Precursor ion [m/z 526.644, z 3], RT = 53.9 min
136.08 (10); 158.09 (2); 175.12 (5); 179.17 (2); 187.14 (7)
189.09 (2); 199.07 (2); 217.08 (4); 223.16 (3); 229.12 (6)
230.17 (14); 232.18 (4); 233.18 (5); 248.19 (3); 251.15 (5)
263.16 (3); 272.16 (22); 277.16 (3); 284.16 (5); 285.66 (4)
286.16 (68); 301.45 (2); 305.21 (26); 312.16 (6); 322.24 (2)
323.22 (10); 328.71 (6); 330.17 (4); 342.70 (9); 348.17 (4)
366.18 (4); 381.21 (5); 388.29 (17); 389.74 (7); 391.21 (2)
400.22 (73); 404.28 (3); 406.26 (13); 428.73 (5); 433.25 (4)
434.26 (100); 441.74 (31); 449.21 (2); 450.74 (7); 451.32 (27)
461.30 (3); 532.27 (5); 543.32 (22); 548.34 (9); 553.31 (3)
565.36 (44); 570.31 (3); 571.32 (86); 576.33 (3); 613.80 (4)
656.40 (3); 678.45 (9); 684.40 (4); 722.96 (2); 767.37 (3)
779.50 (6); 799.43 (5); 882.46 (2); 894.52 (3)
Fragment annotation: 451.32 -> y1 +K[+304.2071]; 565.36 -> y2 +N; 678.45 -> y3 +L; 779.50 -> y4 +T; 894.52 -> y5 +D; 434.26 -> b1 +[+304.2071]-E; 571.32 -> b2 +H; 286.16 -> b2²⁺; 684.40 -> b3 +L; 342.70 -> b3²⁺; 799.43 -> b4 +D; 400.22 -> b4²⁺; 450.74 -> b5²⁺ +T; 548.34 -> y2-NH3; 553.31 -> b2-H2O; 277.16 -> b2-H2O²⁺; 391.21 -> b4-H2O²⁺; 882.46 -> b5-H2O; 441.74 -> b5-H2O²⁺; 406.26 -> a1; 543.32 -> a2; 656.40 -> a3; 189.09 -> int. DT-CO; 199.07 -> int. DT-H2O; 217.08 -> int. DT; 223.16 -> int. HL-CO; 229.12 -> int. LD; 251.15 -> int. HL; 312.16 -> int. LDT-H2O; 330.17 -> int. LDT; 366.18 -> int. HLD; 305.21 -> intact tag
Proposed peptides:
1) [+304.2071]-EHLDTLNK[+304.2071]	very strong
Mods: a TMTpro tag on the N-terminus and a TMTpro tag on K8
Monoisotopic mass: 1576.9070 Da
Organism: Mus musculus
Order not shown by the fragments: none

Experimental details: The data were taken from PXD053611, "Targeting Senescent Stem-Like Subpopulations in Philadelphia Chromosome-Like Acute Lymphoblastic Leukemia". The analysed material came from Mus musculus. Sample details: run type: fraction series; material: leukemia cells from xenograft; health: CRLF2-rearranged Ph-like B-cell acute lymphoblastic leukemia; treatment: ruxolitinib in vivo; extract: TiO2 phosphopeptide enrichment; mixed channels: ruxolitinib 0, 3, 7, 28, 56 days in two xenograft models; fraction: 19. Digestion protease: trypsin. Fragmentation was carried out by HCD, with Q Exactive HF as the instrument.